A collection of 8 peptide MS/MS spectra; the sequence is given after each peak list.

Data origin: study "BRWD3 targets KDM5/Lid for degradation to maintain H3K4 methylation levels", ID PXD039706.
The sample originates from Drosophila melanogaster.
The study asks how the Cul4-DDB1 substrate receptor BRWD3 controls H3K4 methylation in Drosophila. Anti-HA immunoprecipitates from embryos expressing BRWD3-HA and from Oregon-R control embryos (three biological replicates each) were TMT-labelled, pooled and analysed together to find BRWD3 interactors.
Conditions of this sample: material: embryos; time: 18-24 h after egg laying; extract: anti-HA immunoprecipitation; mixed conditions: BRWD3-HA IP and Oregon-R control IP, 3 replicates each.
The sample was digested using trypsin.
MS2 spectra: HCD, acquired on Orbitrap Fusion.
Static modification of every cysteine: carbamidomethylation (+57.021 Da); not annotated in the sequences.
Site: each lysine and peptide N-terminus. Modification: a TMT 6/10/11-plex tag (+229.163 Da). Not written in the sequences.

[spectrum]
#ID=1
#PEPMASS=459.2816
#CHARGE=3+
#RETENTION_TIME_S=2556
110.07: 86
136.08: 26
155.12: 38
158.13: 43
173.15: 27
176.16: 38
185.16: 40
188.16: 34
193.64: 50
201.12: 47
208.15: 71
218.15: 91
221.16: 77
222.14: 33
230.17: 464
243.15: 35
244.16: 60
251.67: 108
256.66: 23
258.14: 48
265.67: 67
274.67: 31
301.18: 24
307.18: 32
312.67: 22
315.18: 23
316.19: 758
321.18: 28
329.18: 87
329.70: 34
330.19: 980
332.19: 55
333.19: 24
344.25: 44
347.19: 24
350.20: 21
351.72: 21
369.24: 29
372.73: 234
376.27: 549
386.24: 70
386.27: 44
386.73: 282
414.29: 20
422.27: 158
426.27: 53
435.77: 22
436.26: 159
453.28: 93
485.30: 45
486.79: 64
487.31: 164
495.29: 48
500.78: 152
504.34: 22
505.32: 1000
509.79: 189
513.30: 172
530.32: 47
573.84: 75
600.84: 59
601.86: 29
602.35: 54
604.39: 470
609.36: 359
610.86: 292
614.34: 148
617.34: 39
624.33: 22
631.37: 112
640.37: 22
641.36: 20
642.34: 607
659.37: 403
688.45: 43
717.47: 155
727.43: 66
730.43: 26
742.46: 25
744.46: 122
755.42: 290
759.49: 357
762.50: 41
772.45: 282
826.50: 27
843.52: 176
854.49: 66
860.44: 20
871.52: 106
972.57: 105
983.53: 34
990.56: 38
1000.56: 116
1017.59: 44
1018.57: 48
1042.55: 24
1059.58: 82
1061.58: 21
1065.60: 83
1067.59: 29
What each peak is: {"y1 +K": 376.27, "y2 +E": 505.32, "y3 +V": 604.39, "y4 +L": 717.47, "y7 +GSE": 990.56, "b1 +R": 386.27, "b1++": 193.64, "b3 +GS": 530.32, "b3++": 265.67, "b4 +E": 659.37, "b4++": 330.19, "b5 +L": 772.45, "b5++": 386.73, "b6 +V": 871.52, "b6++": 436.26, "b7 +E": 1000.56, "b7++": 500.78, "y2-H2O": 487.31, "y2-H2O++": 244.16, "b2-NH3": 426.27, "b3-NH3": 513.30, "b3-H2O++": 256.66, "b4-H2O": 641.36, "b4-NH3": 642.34, "b4-H2O++": 321.18, "b5-NH3": 755.42, "b6-NH3": 854.49, "b7-NH3": 983.53, "a4": 631.37, "a5": 744.46, "a6": 843.52, "a7": 972.57, "prec-H2O+++": 453.28, "intact tag": 230.17}
Putative peptide: RGSELVEK (99%)

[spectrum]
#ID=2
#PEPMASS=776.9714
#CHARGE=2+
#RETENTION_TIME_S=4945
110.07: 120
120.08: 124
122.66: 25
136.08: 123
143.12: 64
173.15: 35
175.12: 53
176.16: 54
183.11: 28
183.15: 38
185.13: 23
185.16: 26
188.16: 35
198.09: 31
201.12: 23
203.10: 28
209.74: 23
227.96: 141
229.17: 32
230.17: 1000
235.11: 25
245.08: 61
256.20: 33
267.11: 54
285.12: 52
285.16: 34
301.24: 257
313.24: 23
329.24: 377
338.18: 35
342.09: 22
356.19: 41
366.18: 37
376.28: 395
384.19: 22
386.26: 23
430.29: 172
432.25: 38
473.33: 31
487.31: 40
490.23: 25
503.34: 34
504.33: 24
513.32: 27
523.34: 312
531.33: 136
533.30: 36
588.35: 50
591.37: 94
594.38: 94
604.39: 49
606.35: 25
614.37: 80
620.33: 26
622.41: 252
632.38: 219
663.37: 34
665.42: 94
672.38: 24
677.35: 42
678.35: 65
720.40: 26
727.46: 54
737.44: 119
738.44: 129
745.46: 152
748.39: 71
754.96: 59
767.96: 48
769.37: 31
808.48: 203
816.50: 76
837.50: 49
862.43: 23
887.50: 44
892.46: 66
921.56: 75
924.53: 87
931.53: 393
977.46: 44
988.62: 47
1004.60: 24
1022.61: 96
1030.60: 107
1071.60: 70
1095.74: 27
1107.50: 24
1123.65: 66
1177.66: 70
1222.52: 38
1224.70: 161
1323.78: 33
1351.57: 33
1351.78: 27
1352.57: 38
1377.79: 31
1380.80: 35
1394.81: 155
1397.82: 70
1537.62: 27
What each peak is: {"y1 +K": 376.28, "y2 +F": 523.34, "y3 +V": 622.41, "y4 +D": 737.44, "y5 +A": 808.48, "y6 +I": 921.56, "y7 +T": 1022.61, "y8 +T": 1123.65, "y9 +T": 1224.70, "b1 +V": 329.24, "b2 +T": 430.29, "b3 +T": 531.33, "b4 +T": 632.38, "b5 +I": 745.46, "b6 +A": 816.50, "b7 +D": 931.53, "b8 +V": 1030.60, "b9 +F": 1177.66, "y7-H2O": 1004.60, "b3-H2O": 513.32, "b4-H2O": 614.37, "b5-H2O": 727.46, "a1": 301.24, "a3": 503.34, "a4": 604.39, "prec-H2O++": 767.96, "int(IA)": 185.13, "int(TT)": 203.10, "F immonium": 120.08, "intact tag": 230.17}
Putative peptide: VTTTIADVFK (99%)

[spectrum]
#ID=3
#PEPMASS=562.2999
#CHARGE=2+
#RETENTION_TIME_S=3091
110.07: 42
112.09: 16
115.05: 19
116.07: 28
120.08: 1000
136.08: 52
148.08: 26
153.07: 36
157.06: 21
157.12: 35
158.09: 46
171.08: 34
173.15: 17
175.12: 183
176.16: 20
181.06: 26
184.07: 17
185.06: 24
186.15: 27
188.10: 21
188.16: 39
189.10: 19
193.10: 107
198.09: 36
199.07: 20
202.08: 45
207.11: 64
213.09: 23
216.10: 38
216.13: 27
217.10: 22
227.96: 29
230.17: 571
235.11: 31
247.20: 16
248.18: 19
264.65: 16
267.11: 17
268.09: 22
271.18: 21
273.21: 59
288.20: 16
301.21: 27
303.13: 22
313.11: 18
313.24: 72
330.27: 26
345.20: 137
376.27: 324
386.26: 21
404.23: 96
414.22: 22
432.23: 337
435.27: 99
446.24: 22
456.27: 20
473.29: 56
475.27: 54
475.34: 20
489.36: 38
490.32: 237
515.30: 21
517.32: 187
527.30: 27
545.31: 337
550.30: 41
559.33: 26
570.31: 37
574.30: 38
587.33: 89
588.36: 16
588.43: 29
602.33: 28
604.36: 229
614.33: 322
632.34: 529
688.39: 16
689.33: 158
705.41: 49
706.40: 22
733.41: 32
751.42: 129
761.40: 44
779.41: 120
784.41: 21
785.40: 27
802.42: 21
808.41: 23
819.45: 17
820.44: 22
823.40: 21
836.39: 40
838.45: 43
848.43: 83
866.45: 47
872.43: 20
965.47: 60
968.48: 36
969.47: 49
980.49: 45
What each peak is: {"y1 +R": 175.12, "y2 +L": 288.20, "y3 +F": 435.27, "y4 +D": 550.30, "y7 +ASD": 823.40, "b1 +A": 301.21, "b4 +ASD": 574.30, "b5 +D": 689.33, "b6 +F": 836.39, "y1-NH3": 158.09, "y2-NH3": 271.18, "a1": 273.21, "a6": 808.41, "R-NH3 immonium": 112.09, "F immonium": 120.08, "intact tag": 230.17}
Putative peptide: AASDDFLR (95%)

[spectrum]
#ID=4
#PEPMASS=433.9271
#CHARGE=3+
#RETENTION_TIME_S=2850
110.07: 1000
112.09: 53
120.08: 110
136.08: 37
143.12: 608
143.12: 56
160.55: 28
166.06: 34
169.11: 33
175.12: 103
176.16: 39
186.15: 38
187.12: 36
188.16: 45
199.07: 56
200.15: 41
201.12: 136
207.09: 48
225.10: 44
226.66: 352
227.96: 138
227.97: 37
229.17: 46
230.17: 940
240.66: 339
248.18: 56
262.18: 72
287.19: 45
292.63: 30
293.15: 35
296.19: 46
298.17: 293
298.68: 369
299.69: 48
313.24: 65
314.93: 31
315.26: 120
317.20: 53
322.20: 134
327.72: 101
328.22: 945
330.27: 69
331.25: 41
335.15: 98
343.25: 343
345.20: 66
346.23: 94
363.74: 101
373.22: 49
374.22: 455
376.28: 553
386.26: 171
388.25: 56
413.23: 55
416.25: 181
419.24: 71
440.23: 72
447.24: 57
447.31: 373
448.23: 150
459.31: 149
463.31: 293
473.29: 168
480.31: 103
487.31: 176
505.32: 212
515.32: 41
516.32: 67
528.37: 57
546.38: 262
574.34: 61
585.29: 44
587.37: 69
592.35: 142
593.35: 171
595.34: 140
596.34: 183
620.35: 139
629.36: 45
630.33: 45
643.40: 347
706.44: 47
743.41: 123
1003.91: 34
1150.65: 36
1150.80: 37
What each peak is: {"y1 +K": 376.28, "y2 +S": 463.31, "y3 +E": 592.35, "b1 +I": 343.25, "b2 +H": 480.31, "b2++": 240.66, "b3 +D": 595.34, "b3++": 298.17, "b5++ +LE": 419.24, "y3-H2O": 574.34, "a1": 315.26, "H immonium": 110.07, "intact tag": 230.17}
Putative peptide: IHDLESK (98%)

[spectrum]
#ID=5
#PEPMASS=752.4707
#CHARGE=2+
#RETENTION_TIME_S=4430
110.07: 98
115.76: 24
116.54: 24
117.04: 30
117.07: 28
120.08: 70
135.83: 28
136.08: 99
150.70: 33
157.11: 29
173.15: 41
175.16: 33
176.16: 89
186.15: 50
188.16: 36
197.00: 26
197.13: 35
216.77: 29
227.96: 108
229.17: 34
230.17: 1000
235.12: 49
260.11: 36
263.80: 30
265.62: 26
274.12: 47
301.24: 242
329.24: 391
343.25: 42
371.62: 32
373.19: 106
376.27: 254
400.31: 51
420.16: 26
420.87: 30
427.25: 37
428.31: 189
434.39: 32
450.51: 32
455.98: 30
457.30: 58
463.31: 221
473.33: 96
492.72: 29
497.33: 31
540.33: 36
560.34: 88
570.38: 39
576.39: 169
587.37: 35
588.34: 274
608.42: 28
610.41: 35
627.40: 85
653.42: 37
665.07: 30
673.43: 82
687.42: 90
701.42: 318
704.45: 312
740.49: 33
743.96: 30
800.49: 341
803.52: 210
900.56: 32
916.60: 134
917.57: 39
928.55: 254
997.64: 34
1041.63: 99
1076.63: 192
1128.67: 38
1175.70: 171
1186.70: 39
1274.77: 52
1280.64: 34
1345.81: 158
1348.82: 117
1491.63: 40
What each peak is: {"y1 +K": 376.27, "y2 +S": 463.31, "y3 +L": 576.39, "y4 +Q": 704.45, "y5 +V": 803.52, "y6 +L": 916.60, "y7 +C": 1076.63, "y8 +V": 1175.70, "b1 +V": 329.24, "b2 +V": 428.31, "b3 +C": 588.34, "b4 +L": 701.42, "b5 +V": 800.49, "b6 +Q": 928.55, "b7 +L": 1041.63, "b8 +S": 1128.67, "y4-NH3": 687.42, "a1": 301.24, "a2": 400.31, "a3": 560.34, "a4": 673.43, "a6": 900.56, "prec-NH3++": 743.96, "int(VC)": 260.11, "int(CL)": 274.12, "int(VCL)": 373.19, "intact tag": 230.17}
Putative peptide: VVCLVQLSK (99%)

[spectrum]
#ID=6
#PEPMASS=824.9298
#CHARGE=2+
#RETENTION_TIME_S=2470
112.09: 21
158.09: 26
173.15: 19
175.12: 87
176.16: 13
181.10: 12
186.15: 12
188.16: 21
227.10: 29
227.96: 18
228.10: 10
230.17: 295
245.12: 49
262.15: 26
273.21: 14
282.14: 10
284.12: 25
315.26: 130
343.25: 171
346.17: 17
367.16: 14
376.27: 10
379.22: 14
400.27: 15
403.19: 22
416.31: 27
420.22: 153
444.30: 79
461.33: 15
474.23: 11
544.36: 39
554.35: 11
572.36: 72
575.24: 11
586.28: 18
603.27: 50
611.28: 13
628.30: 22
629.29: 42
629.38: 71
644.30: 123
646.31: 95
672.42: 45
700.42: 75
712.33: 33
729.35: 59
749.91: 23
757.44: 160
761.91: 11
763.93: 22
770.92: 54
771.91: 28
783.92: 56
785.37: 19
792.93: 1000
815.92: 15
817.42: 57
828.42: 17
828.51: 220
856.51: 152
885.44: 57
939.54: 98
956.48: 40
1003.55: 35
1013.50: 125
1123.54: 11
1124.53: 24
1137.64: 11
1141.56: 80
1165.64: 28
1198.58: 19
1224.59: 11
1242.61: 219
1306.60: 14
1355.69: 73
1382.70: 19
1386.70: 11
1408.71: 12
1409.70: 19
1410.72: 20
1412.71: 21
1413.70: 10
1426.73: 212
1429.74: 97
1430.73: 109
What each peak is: {"y1 +R": 175.12, "y2 +S": 262.15, "y4 +GT": 420.22, "y6 +PE": 646.31, "y13": 1306.60, "b1 +L": 343.25, "b2 +T": 444.30, "b3 +Q": 572.36, "b4 +G": 629.38, "b5 +A": 700.42, "b6 +G": 757.44, "b7 +V": 856.51, "b8 +M[Oxidation]": 1003.55, "y1-NH3": 158.09, "y2-NH3": 245.12, "y3-NH3": 346.17, "y4-NH3": 403.19, "y6-H2O": 628.30, "y6-NH3": 629.29, "y7-CH4SO": 729.35, "y8-CH4SO": 828.42, "y9-CH4SO": 885.44, "y10-CH4SO": 956.48, "y11-CH4SO": 1013.50, "y12-CH4SO": 1141.56, "y13-CH4SO": 1242.61, "b3-H2O": 554.35, "b8-CH4SO": 939.54, "b10-CH4SO": 1165.64, "a1": 315.26, "a2": 416.31, "a3": 544.36, "a5": 672.42, "a7": 828.51, "prec-CH4SO++": 792.93, "prec-H2O++": 815.92, "int(PEG)": 284.12, "R-NH3 immonium": 112.09, "intact tag": 230.17}
Putative peptide: LTQGAGVM[Oxidation]PEGTSR (99%)

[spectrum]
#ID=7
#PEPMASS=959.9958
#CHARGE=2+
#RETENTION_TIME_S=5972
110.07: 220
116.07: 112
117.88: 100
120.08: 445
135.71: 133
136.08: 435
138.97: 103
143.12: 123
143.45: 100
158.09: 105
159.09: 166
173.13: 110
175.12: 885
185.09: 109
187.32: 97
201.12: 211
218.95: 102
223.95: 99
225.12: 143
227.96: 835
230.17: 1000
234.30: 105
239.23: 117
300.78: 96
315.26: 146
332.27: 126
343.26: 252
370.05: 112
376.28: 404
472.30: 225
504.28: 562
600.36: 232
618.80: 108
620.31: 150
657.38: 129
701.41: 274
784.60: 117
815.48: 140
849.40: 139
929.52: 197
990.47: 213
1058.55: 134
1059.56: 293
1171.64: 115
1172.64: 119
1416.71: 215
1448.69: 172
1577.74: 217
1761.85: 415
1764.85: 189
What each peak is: {"y1 +R": 175.12, "y4 +SLE": 504.28, "y8": 990.47, "b1 +L": 343.26, "b2 +E": 472.30, "b3 +Q": 600.36, "b4 +T": 701.41, "b6 +LD": 929.52, "b7 +E": 1058.55, "b8 +L": 1171.64, "y1-NH3": 158.09, "a1": 315.26, "intact tag": 230.17, "b8 isotope": 1172.64}
Putative peptide: LEQTLDELEDSLER (99%)

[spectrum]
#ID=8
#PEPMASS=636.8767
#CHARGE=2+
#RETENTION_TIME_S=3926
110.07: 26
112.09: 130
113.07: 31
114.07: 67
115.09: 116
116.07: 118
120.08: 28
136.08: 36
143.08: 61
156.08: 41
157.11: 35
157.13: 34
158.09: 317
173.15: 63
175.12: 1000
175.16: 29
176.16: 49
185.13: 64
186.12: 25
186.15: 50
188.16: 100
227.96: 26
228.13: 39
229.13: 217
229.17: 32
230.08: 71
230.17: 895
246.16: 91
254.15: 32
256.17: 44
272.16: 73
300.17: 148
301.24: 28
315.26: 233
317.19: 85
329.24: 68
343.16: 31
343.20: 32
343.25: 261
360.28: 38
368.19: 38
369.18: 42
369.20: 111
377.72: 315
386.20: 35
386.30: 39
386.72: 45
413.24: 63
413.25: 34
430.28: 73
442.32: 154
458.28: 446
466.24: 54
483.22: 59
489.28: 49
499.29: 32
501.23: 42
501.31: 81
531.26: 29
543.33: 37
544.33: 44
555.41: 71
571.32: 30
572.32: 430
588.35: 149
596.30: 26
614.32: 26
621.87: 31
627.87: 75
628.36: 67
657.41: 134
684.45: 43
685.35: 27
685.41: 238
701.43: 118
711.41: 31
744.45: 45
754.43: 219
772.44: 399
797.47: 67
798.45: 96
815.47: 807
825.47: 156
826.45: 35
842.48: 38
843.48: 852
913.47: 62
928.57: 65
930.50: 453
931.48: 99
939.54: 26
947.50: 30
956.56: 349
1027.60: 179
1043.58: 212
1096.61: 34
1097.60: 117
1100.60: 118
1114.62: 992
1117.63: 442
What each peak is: {"y1 +R": 175.12, "y2 +A": 246.16, "y3 +A": 317.19, "y4 +L": 430.28, "y5 +A": 501.31, "y6 +S": 588.35, "y7 +L": 701.43, "y8 +N": 815.47, "y9 +D": 930.50, "b1 +L": 343.25, "b2 +D": 458.28, "b3 +N": 572.32, "b4 +L": 685.41, "b5 +S": 772.44, "b6 +A": 843.48, "b7 +L": 956.56, "b8 +A": 1027.60, "y1-H2O": 157.11, "y1-NH3": 158.09, "y2-NH3": 229.13, "y3-NH3": 300.17, "y4-NH3": 413.25, "y6-NH3": 571.32, "y8-H2O": 797.47, "y8-NH3": 798.45, "y9-NH3": 913.47, "b5-H2O": 754.43, "b6-H2O": 825.47, "b6-NH3": 826.45, "b7-NH3": 939.54, "a1": 315.26, "a3": 544.33, "a4": 657.41, "a5": 744.45, "a7": 928.57, "prec-H2O++": 627.87, "prec-NH3++": 628.36, "int(AA-CO)": 115.09, "int(AA)": 143.08, "int(AL-CO)": 157.13, "int(AL)": 185.13, "int(NL)": 228.13, "int(DN)": 230.08, "int(LSA-H2O)": 254.15, "int(ALA)": 256.17, "int(LSA)": 272.16, "int(DNL)": 343.16, "int(SALA)": 343.20, "int(NLSA)": 386.20, "R-NH3 immonium": 112.09, "intact tag": 230.17}
Putative peptide: LDNLSALAAR (99%)